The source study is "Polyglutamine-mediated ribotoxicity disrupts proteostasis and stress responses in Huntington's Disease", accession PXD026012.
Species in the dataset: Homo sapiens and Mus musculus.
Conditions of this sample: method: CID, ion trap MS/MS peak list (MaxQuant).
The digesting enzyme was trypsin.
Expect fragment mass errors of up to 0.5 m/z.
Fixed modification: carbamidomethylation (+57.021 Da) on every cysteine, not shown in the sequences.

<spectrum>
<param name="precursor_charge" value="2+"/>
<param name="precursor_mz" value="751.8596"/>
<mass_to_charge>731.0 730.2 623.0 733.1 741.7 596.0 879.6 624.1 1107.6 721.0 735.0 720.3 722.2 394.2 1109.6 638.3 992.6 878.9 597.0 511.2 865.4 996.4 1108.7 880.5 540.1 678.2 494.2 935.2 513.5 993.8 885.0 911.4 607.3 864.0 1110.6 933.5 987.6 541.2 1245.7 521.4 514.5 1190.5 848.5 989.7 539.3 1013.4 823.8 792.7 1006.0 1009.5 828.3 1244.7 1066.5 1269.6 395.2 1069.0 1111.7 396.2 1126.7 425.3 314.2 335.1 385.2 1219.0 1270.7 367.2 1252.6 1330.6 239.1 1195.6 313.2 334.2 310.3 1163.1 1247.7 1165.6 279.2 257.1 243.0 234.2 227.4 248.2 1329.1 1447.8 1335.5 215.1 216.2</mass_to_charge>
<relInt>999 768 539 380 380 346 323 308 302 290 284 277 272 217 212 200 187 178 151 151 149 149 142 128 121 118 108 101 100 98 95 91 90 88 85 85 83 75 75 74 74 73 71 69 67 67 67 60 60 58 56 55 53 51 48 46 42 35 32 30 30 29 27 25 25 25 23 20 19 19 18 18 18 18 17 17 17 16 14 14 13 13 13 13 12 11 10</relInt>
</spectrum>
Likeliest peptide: [Carbamyl]-SQHDILQMICSK
Match confidence: high
Lower-ranked matches: nothing close
Modified residues: carbamylation on the N-terminus
Monoisotopic mass: 1501.7017 Da
Precursor error: +1.9 ppm
Intensity explained: 33%
Bonds covered: 8 of 11
Source protein: Proliferation marker protein Ki-67 (MKI67, P46013)
Protein's organism: Homo sapiens
Neutral mass: 1501.705 Da
Order not fixed by the main ion series: S1-Q2, L6-Q7, S11-K12
What each peak is: 234.2 y2, 394.2 y3, 638.3 y5, 879.6 y7, 992.6 y8, 1107.6 y9, 1244.7 y10, 623.0 y10^2+, 396.2 b3, 511.2 b4, 865.4 b7, 996.4 b8, 1109.6 b9, 1269.6 b10, 494.2 b4-NH3, 607.3 b5-NH3, 848.5 b7-NH3, 1252.6 b10-NH3, 395.2 y3 isotope, 880.5 y7 isotope, 993.8 y8 isotope, 1108.7 y9 isotope, 1110.6 b9 isotope, 1270.7 b10 isotope